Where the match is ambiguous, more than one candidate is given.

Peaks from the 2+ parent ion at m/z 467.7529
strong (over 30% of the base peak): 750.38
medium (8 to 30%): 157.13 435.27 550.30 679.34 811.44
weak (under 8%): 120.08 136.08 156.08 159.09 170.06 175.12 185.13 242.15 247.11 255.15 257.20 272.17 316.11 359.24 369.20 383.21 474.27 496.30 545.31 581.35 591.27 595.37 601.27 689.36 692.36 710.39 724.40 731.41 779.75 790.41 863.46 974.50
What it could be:
#1 ALAEDFLR - confident, 98%
Modified residues: none
Chemical formula: C42H67N11O13
Matched intensity: 66%
Bond coverage: 6 of 7
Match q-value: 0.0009
Source protein: Chlorophyll b reductase (CHLRE_14g608800v5, A0A2K3CX48)
Residues: 127-134
Precursor neutral mass: 933.491 Da
Residues the ladder does not order: F6-L7
Ions assigned: 120.08 imm F; 157.13 a2+; 175.12 y1+; 185.13 b2+; 316.11 int(AED); 435.27 y3+; 550.30 y4+; 679.34 y5+; 750.38 y6+; 863.46 y7+
Probable second peptide in the scan: WLQYSEVIHAR [z=3] - 383.21 y3+; 496.30 y4+; 595.37 y5+; 811.44 y7+; 974.50 y8+

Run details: Sample origin: Chlamydomonas reinhardtii. Sample details: material: cells, membrane-enriched pellet; treatment: UV-B; time: 16 h; medium: High Salt Medium. Proteins were digested with trypsin. Instrument of acquisition: Q Exactive HF.